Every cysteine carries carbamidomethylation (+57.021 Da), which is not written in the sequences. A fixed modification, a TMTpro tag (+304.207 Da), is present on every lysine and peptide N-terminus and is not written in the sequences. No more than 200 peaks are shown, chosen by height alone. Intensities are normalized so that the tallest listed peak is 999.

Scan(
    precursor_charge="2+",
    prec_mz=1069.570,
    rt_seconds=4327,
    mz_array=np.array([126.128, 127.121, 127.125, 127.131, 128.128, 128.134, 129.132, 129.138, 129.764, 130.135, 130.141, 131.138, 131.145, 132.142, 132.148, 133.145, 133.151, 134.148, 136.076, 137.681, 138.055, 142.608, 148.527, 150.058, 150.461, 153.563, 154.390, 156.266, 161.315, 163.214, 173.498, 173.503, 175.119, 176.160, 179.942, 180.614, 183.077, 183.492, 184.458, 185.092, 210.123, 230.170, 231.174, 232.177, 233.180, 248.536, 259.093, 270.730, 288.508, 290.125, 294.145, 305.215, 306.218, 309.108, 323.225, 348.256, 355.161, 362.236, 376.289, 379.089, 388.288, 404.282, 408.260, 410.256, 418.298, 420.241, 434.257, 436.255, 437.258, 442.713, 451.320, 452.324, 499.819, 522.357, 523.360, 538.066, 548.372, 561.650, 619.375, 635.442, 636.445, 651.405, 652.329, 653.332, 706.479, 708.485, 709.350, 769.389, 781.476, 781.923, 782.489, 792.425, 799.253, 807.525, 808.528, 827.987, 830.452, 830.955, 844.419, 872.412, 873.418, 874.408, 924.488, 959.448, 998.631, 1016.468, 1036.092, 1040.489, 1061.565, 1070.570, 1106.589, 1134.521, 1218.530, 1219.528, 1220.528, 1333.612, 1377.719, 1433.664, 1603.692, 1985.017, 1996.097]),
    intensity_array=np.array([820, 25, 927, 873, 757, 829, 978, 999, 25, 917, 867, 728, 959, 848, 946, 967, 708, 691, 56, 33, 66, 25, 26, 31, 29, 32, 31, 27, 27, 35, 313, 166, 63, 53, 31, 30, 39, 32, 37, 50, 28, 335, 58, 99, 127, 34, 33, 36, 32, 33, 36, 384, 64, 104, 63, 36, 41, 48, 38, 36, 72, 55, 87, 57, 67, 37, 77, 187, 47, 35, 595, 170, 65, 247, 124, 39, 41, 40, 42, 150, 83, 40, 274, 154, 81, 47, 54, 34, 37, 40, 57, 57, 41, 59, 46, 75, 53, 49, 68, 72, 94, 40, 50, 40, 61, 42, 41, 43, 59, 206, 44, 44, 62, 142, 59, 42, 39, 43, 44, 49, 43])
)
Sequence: MTDGYSGSDLTALAK 0.99
PTMs: only the fixed ones
Elemental formula: C80[13C]14H154N18[15N]4O31S
Explained intensity: 78%
Backbone bonds with an ion: 12 of 14
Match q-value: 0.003
Order not fixed by the main ion series: T2-D3, S8-D9
Annotation: {"451.320": "y1", "522.357": "y2", "635.442": "y3", "706.479": "y4", "807.525": "y5", "436.255": "b1", "652.329": "b3", "709.350": "b4", "872.412": "b5", "959.448": "b6", "1016.468": "b7", "1218.530": "b9", "408.260": "a1", "844.419": "a5", "136.076": "Imm-Y", "305.215": "cleaved tag", "126.128": "tag reporter", "127.121": "tag reporter", "127.125": "tag reporter", "127.131": "tag reporter", "128.128": "tag reporter", "128.134": "tag reporter", "129.132": "tag reporter", "129.138": "tag reporter", "130.135": "tag reporter", "130.141": "tag reporter", "131.138": "tag reporter", "131.145": "tag reporter", "132.142": "tag reporter", "132.148": "tag reporter", "133.145": "tag reporter", "133.151": "tag reporter", "134.148": "tag reporter", "306.218": "cleaved tag isotope", "437.258": "b1 isotope", "452.324": "y1 isotope", "523.360": "y2 isotope", "636.445": "y3 isotope", "653.332": "b3 isotope", "808.528": "y5 isotope"}

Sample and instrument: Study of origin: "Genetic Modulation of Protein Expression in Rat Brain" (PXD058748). The sample was taken from Rattus norvegicus. Sample details: material: whole brain. The peptides come from proteins digested with trypsin. MS/MS on Orbitrap Fusion, fragmentation by HCD.